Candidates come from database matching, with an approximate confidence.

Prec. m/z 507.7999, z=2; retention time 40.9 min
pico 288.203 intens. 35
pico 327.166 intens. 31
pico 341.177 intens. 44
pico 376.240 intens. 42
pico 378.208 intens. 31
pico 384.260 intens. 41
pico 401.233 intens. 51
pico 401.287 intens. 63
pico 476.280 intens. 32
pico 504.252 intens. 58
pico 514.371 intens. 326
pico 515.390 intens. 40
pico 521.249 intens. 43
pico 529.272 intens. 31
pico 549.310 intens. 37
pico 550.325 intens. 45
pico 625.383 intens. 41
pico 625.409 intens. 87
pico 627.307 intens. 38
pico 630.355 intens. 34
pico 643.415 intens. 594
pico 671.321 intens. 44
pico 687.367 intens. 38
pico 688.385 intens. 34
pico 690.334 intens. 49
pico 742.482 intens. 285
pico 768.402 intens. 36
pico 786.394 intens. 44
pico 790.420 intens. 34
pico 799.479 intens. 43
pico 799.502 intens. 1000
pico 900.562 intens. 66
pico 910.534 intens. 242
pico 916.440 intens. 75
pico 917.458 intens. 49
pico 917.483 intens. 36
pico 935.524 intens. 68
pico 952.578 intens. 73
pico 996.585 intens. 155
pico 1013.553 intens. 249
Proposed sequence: NTGVELLLR
Match confidence: 99%
Mods: none; Chemical formula: C44H79N13O14; Calculated monoisotopic mass: 1013.5869 Da; Error: -1.7 ppm; Cleavages seen: 6 of 8
Peak identities:
pico 288.203 intens. 35 y2
pico 327.166 intens. 31 unassigned
pico 341.177 intens. 44 unassigned
pico 376.240 intens. 42 unassigned
pico 378.208 intens. 31 unassigned
pico 384.260 intens. 41 y3-NH3
pico 401.233 intens. 51 unassigned
pico 401.287 intens. 63 y3
pico 476.280 intens. 32 unassigned
pico 504.252 intens. 58 unassigned
pico 514.371 intens. 326 y4
pico 515.390 intens. 40 unassigned
pico 521.249 intens. 43 unassigned
pico 529.272 intens. 31 unassigned
pico 549.310 intens. 37 unassigned
pico 550.325 intens. 45 unassigned
pico 625.383 intens. 41 unassigned
pico 625.409 intens. 87 y5-H2O
pico 627.307 intens. 38 unassigned
pico 630.355 intens. 34 unassigned
pico 643.415 intens. 594 y5
pico 671.321 intens. 44 unassigned
pico 687.367 intens. 38 unassigned
pico 688.385 intens. 34 unassigned
pico 690.334 intens. 49 unassigned
pico 742.482 intens. 285 y6
pico 768.402 intens. 36 unassigned
pico 786.394 intens. 44 unassigned
pico 790.420 intens. 34 unassigned
pico 799.479 intens. 43 unassigned
pico 799.502 intens. 1000 y7
pico 900.562 intens. 66 unassigned
pico 910.534 intens. 242 unassigned
pico 916.440 intens. 75 unassigned
pico 917.458 intens. 49 unassigned
pico 917.483 intens. 36 unassigned
pico 935.524 intens. 68 unassigned
pico 952.578 intens. 73 unassigned
pico 996.585 intens. 155 unassigned
pico 1013.553 intens. 249 unassigned

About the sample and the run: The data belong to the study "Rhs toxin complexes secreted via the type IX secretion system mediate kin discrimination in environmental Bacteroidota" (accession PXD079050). The material is from Chryseobacterium nematophagum. Recorded for this sample: material: culture supernatant (secreted proteins); time: overnight culture; extract: TCA precipitation. The proteins were cleaved with trypsin. Tandem mass spectra were obtained on timsTOF HT.